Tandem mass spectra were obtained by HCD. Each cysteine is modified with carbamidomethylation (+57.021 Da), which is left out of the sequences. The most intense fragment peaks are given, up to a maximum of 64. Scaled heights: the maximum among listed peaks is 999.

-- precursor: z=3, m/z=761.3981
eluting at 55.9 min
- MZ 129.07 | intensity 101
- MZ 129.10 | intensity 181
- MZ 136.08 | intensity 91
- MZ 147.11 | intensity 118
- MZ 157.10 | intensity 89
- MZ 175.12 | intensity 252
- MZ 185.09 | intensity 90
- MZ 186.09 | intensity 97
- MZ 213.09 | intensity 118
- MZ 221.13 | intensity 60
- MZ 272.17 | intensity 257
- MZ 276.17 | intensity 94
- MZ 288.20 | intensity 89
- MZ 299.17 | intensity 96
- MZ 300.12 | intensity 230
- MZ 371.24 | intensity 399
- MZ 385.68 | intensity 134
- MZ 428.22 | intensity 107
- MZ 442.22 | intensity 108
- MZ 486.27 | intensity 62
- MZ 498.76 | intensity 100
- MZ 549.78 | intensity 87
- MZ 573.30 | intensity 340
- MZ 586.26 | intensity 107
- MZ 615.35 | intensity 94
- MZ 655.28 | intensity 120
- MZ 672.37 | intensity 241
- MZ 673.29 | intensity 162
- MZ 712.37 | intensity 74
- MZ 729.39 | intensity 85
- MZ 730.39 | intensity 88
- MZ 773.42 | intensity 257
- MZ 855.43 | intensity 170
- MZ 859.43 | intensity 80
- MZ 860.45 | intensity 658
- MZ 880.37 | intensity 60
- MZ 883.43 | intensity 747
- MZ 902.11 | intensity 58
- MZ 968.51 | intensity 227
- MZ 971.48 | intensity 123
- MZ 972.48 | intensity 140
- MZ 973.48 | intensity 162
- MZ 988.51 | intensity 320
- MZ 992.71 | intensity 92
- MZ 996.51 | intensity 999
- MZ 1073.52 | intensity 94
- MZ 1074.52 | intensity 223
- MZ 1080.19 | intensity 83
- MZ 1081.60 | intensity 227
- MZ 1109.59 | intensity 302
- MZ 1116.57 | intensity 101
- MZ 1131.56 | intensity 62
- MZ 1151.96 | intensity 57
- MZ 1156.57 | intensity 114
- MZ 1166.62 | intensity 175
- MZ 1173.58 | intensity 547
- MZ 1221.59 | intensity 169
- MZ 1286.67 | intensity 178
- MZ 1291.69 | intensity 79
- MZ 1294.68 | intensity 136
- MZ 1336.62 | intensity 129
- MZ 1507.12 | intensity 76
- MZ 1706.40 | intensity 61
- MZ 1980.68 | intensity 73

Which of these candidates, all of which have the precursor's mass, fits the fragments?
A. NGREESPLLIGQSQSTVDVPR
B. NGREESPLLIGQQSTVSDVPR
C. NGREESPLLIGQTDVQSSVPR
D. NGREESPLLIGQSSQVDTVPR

B
The matched b and y ions number 19 for A, 22 for B, 17 for C and 17 for D.

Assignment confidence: 99%
Fragment annotation:
- 157.10: internal-SP-CO
- 175.12: y1
- 185.09: internal-SP
- 186.09: internal-GQ
- 272.17: y2
- 299.17: internal-IGQ
- 371.24: y3
- 385.68: b7++
- 442.22: b8++
- 486.27: y4
- 498.76: b9++
- 549.78: y10-H2O++
- 573.30: y5
- 586.26: b5
- 655.28: b6-H2O
- 672.37: y6
- 673.29: b6
- 773.42: y7
- 855.43: a8
- 860.45: y8
- 883.43: b8
- 968.51: a9
- 971.48: y9-NH3
- 972.48: y9-NH3 13C
- 973.48: y9-NH3 13C2
- 988.51: y9
- 996.51: b9
- 1081.60: a10
- 1109.59: b10
- 1116.57: y10
- 1156.57: y11-NH3
- 1166.62: b11
- 1173.58: y11
- 1286.67: y12
- 1294.68: b12